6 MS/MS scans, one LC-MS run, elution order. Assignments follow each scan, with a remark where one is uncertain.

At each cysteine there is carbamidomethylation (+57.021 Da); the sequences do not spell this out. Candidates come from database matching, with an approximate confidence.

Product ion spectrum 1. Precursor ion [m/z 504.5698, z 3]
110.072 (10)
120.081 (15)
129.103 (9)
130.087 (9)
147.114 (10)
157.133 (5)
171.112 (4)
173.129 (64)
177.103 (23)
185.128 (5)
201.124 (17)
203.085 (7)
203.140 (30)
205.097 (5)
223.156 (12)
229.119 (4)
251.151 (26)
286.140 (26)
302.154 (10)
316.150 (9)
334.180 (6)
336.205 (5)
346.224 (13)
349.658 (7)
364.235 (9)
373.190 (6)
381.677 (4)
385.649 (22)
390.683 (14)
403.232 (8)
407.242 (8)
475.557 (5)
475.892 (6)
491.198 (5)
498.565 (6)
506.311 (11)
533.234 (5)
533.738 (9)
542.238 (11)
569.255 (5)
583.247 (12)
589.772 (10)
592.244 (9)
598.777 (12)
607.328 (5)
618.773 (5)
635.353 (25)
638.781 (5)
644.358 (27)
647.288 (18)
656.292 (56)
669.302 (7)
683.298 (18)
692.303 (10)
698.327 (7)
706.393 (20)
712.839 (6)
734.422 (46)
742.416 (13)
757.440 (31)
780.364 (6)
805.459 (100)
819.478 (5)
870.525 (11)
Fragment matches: none made
Proposed peptide: no reliable match

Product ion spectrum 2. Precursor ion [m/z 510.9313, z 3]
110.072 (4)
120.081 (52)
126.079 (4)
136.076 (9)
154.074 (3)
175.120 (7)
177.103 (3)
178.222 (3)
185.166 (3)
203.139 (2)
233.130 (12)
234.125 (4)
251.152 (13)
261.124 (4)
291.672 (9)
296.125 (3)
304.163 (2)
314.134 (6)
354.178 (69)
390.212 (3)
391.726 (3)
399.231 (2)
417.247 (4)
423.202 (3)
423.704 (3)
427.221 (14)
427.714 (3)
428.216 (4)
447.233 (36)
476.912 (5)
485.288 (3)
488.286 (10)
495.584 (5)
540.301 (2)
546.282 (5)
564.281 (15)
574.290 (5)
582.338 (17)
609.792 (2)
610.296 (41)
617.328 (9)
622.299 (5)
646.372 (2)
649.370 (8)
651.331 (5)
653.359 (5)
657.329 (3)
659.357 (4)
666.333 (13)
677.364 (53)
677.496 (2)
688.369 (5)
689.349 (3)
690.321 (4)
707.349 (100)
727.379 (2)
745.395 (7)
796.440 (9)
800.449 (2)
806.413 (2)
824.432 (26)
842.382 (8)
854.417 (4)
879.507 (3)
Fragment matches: 175.12 [y1 +R] | 390.21 [y3 +QS] | 447.23 [y4 +G] | 610.30 [y5 +Y] | 707.35 [y6 +P] | 354.18 [y6++] | 854.42 [y7 +F] | 427.71 [y7++] | 251.15 [b2 +LH] | 126.08 [b2++] | 564.28 [b5 +PSE] | 677.36 [b6 +L] | 824.43 [b7 +F] | 690.32 [y6-NH3] | 659.36 [b6-H2O] | 649.37 [a6] | 796.44 [a7] | 233.13 [int PY-CO] | 261.12 [int PY] | 296.13 [int PSE-H2O] | 314.13 [int PSE] | 427.22 [int PSEL] | 574.29 [int PSELF] | 110.07 [H immonium] | 120.08 [F immonium] | 136.08 [Y immonium]
Proposed peptide: LHPSELFPYGQSR (prob. 0.99)
Chemical formula: C70H103N19O20
Backbone bonds with an ion: 8 of 12
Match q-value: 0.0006
Termini: one end was not made by the enzyme

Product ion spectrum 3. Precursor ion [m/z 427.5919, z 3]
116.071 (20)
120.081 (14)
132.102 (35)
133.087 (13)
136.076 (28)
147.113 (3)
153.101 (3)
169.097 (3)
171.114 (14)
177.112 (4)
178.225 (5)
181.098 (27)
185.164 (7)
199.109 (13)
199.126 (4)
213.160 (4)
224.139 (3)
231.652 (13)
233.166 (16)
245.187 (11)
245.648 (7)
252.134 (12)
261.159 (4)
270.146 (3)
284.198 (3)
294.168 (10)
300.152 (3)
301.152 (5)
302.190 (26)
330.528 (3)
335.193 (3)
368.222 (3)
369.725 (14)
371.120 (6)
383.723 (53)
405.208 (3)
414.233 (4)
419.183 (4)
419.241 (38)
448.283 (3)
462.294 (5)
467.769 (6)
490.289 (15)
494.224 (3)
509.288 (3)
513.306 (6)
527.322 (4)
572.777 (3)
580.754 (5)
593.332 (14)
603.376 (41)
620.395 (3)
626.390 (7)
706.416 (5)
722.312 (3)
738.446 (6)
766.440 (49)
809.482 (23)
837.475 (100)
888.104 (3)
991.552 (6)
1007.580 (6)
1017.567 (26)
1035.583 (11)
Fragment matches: none made
Proposed peptide: unassigned

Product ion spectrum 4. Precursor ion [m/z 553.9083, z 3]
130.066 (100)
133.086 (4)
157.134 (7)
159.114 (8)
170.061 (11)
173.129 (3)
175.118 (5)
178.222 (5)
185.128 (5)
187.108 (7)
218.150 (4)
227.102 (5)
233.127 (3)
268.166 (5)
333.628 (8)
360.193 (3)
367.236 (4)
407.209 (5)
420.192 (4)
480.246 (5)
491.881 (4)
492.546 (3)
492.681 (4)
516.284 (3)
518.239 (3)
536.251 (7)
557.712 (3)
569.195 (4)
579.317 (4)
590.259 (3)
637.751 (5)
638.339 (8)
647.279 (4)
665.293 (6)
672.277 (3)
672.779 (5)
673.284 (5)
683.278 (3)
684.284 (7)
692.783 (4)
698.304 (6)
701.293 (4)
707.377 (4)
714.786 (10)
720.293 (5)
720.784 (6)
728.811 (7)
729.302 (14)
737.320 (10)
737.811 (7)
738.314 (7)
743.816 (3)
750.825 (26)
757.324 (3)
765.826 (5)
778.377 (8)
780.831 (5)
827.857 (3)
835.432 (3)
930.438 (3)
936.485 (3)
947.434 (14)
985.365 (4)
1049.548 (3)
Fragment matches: none made
Proposed peptide: unassigned

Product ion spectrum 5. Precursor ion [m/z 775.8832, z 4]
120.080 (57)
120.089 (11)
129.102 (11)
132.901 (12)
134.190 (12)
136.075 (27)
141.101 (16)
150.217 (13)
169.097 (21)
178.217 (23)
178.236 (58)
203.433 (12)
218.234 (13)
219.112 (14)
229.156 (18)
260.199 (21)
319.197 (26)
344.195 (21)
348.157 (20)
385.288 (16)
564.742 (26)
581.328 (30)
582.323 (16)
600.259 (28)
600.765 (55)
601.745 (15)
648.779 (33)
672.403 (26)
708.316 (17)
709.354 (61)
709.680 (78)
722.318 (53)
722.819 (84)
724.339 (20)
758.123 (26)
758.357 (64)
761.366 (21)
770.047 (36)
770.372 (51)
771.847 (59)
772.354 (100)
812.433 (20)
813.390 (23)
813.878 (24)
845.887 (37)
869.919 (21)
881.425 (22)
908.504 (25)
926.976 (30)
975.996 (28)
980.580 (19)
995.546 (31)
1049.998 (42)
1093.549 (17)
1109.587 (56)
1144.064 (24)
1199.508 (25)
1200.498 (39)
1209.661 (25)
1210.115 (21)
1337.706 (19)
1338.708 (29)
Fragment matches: 319.20 [y3 +TAK] | 581.33 [y5 +YV] | 908.50 [y8 +DLV] | 995.55 [y9 +S] | 1109.59 [y10 +N] | 1337.71 [y12 +EV] | 564.74 [b9++] | 1199.51 [b10 +A] | 600.26 [b10++] | 648.78 [b11++ +P] | 722.32 [b12++ +F] | 771.85 [b13++ +V] | 129.10 [y1-H2O] | 344.20 [int PFV] | 348.16 [int FAE] | 120.08 [F immonium] | 136.08 [Y immonium] | 600.77 [b10++ isotope] | 722.82 [b12++ isotope] | 772.35 [b13++ isotope] | 1338.71 [y12 isotope]
Proposed peptide: HGHVCFQFDAPFVFAEVNSDLVYVTAK as its M+3 isotope (prob. 0.90)
Chemical formula: C144H205N35O40S
Backbone bonds with an ion: 11 of 26
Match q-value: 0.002

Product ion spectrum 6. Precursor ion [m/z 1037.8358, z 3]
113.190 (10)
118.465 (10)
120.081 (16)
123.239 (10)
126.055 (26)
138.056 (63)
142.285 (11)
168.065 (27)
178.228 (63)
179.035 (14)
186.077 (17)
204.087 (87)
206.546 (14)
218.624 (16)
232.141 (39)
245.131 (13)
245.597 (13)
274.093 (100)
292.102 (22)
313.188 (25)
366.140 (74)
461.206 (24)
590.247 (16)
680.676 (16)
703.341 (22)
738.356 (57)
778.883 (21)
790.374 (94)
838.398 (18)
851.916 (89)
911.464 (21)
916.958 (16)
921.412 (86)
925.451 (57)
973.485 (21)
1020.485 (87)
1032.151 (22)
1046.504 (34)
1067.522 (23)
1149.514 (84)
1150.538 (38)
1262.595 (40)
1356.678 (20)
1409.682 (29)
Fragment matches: 232.14 [y2 +GR] | 461.21 [y4 +NN[Deamidated]] | 590.25 [y5 +E] | 703.34 [y6 +L] | 790.37 [y7 +S] | 921.41 [y8 +M] | 1020.49 [y9 +V] | 1149.51 [y10 +E] | 1262.60 [y11 +L] | 1409.68 [y12 +F] | 245.13 [b2 +FP] | 738.36 [b13++] | 851.92 [b15++ +LN] | 925.45 [b16++ +F] | 1046.50 [b18++ +LE] | 916.96 [y16-H2O++] | 973.49 [b17-NH3++] | 1032.15 [prec-NH3+++] | 120.08 [F immonium]
Proposed peptide: FPLYNLGFGHDVDLNFLEVMSLENN[Deamidated]GR (prob. 0.90)
Chemical formula: C141H207N35O43S
Backbone bonds with an ion: 12 of 26

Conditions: Enzymatic digestion was performed using trypsin. Instrument: Orbitrap Fusion Lumos; fragmentation: HCD.